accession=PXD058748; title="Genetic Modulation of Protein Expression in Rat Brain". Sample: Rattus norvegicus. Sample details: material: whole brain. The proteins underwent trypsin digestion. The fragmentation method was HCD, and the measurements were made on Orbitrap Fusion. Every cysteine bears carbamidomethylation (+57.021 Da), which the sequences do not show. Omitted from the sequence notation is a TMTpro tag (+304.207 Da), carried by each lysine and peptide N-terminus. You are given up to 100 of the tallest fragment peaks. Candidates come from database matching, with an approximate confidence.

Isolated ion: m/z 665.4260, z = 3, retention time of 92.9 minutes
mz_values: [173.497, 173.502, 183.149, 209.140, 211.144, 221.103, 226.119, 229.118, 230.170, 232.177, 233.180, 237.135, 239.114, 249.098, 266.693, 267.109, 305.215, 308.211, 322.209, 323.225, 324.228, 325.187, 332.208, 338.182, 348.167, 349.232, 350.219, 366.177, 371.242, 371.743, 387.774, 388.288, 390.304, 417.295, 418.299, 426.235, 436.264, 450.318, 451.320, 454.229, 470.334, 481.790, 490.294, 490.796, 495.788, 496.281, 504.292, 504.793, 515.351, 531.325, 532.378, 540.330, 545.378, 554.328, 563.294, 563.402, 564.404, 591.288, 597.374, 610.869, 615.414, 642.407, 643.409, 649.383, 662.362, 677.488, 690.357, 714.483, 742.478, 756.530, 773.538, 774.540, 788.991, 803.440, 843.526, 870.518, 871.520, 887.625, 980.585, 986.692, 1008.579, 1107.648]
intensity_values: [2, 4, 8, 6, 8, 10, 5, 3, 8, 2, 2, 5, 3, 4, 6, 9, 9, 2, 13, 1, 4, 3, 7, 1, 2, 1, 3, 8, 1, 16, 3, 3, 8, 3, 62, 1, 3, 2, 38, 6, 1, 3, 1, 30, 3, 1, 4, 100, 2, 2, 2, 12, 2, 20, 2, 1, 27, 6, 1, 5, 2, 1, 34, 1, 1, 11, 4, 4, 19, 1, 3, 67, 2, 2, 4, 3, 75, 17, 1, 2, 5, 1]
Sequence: LPQVEHVLPLLK (prob. 99%)
Mods: only the fixed ones
Elemental formula: C82[13C]14H162N18[15N]4O22
Intensity explained: 79%
Cleavages seen: 11 of 11
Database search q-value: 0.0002
Protein match: Exosome RNA helicase MTR4 (Mtrex, A0A8I5ZXU0)
Position in protein: 438-449
Observed mass: 1993.256 Da
Labelled peaks:
m/z 183.15: int. LP-CO
m/z 209.14: int. HV-CO
m/z 211.14: int. LP
m/z 226.12: int. PQ
m/z 229.12: int. VE
m/z 237.14: int. HV
m/z 239.11: int. EH-CO
m/z 249.10: int. EH-H2O
m/z 267.11: int. EH
m/z 305.22: cleaved tag
m/z 324.23: int. LPL
m/z 325.19: int. PQV
m/z 348.17: int. VEH-H2O
m/z 350.22: int. HVL
m/z 366.18: int. VEH
m/z 387.77: y4++
m/z 390.30: a1+
m/z 418.30: b1+
m/z 451.32: y1+
m/z 454.23: int. PQVE
m/z 495.79: b6-H2O++
m/z 496.28: b6-NH3++
m/z 504.79: b6++
m/z 515.35: b2+
m/z 554.33: b7++
m/z 564.40: y2+
m/z 591.29: int. PQVEH
m/z 610.87: b8++
m/z 615.41: a3+
m/z 643.41: b3+
m/z 677.49: y3+
m/z 690.36: int. PQVEHV
m/z 714.48: a4+
m/z 742.48: b4+
m/z 756.53: y4-H2O+
m/z 774.54: y4+
m/z 788.99: y11++
m/z 843.53: a5+
m/z 871.52: b5+
m/z 887.63: y5+
m/z 980.59: a6+
m/z 986.69: y6+
m/z 1008.58: b6+
m/z 1107.65: b7+